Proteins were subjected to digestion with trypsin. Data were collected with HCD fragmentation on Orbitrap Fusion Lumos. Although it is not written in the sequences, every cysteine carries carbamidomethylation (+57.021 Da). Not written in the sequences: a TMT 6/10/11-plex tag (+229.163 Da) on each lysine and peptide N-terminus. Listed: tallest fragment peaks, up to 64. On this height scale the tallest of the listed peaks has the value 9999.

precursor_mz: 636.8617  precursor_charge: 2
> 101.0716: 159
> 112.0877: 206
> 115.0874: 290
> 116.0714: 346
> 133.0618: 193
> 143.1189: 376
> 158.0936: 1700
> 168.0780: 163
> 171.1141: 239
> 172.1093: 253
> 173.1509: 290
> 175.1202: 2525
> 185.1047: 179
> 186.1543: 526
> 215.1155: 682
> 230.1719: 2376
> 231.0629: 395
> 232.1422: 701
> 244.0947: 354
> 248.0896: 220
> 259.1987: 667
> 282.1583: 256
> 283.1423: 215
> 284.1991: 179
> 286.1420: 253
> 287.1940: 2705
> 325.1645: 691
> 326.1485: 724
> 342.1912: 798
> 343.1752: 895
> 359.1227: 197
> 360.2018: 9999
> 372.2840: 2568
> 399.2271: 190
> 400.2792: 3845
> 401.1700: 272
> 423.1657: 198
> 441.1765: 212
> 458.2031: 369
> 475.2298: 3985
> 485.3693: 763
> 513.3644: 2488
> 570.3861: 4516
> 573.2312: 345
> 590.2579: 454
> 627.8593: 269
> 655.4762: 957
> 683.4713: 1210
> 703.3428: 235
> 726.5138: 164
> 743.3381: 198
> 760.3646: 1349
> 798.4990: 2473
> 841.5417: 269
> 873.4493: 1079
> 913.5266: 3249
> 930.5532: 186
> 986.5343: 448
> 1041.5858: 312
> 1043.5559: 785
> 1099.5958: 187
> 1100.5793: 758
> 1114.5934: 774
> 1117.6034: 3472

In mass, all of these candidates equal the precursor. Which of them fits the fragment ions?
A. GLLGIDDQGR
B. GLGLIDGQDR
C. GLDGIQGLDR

Choose A, GLLGIDDQGR. Matching b and y ions: 17 for A, 11 for B and 5 for C.

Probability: 99%
Labelled peaks: 101.0716: Imm-Q | 112.0877: Imm-R-NH3 | 143.1189: LG-CO internal | 158.0936: y1-NH3 | 171.1141: LG internal | 175.1202: y1 | 215.1155: y2-NH3 | 230.1719: whole tag | 231.0629: DD internal | 232.1422: y2 | 244.0947: DQ internal | 259.1987: a1 | 284.1991: LLG internal | 286.1420: GID internal | 287.1940: b1 | 342.1912: y3-H2O | 343.1752: y3-NH3 | 359.1227: DDQ internal | 360.2018: y3 | 372.2840: a2 | 399.2271: LGID internal | 400.2792: b2 | 401.1700: GIDD internal | 458.2031: y4-NH3 | 475.2298: y4 | 485.3693: a3 | 513.3644: b3 | 570.3861: b4 | 573.2312: y5-NH3 | 590.2579: y5 | 627.8593: prec-H2O++ | 655.4762: a5 | 683.4713: b5 | 703.3428: y6 | 743.3381: y7-NH3 | 760.3646: y7 | 798.4990: b6 | 873.4493: y8 | 913.5266: b7 | 986.5343: y9 | 1041.5858: b8